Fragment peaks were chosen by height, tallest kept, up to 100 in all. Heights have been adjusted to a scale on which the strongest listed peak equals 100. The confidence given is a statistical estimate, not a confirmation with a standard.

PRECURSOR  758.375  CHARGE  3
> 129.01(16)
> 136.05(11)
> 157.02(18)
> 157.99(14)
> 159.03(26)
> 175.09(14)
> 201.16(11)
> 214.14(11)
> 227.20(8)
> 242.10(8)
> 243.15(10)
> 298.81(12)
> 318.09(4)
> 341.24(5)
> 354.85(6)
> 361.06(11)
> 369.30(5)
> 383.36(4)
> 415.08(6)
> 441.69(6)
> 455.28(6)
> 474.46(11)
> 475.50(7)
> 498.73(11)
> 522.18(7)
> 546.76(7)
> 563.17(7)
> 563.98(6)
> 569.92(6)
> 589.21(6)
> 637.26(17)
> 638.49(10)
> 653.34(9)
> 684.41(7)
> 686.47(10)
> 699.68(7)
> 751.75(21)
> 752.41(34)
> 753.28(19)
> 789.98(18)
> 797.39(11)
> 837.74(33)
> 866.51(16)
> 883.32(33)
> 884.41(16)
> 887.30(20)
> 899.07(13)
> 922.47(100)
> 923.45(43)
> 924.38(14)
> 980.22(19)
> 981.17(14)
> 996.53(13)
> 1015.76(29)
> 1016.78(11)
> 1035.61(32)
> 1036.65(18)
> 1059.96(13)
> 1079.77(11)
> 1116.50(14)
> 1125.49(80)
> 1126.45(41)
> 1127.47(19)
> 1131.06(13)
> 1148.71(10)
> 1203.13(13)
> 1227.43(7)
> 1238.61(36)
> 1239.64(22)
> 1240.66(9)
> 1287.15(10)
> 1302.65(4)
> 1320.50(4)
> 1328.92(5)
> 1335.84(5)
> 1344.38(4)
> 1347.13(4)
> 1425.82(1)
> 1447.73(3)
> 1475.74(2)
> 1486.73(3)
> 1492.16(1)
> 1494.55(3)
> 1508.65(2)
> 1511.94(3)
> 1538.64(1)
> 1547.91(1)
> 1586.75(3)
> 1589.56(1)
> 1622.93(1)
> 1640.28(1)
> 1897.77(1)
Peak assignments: {"y(1) +R": 175.09, "y(3) +LW": 474.46, "y(4) +Y": 637.26, "y(5) +D": 752.41, "y(7) +GL": 922.47, "y(8) +I": 1035.61, "y(9) +L": 1148.71, "b(4)": 522.18, "b(5) +M": 653.34, "b(7) +DD": 883.32, "b(8) +L": 996.53, "b(8)++": 498.73, "b(9) +E": 1125.49, "b(9)++": 563.17, "b(10) +L": 1238.61, "imm(Y)": 136.05, "imm(W)": 159.03, "y(5) iso1": 753.28, "b(7) iso1": 884.41, "y(7) iso1": 923.45, "y(8) iso1": 1036.65, "b(9) iso1": 1126.45, "b(10) iso1": 1239.64}
Suggested sequence: RAYMMDDLELIGLDYLWR (confident)
Theoretical neutral mass: 2272.1020 Da
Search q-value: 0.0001
From protein: Ubiquitin carboxyl-terminal hydrolase 9X (Usp9x, P70398)
Species: Mus musculus

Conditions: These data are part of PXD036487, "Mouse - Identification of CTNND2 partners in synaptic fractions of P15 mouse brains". Origin (species): Mus musculus. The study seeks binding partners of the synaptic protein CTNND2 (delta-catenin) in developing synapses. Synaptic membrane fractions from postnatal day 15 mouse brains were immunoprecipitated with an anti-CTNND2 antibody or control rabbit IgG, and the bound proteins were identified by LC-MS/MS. Sample details: strain: Swiss; material: brain synaptic membrane fraction; time: postnatal day 15. Enzyme used for proteolysis: trypsin. Acquisition: HCD on Orbitrap Fusion. Fragments were measured at unit resolution, so match them within 0.5 m/z.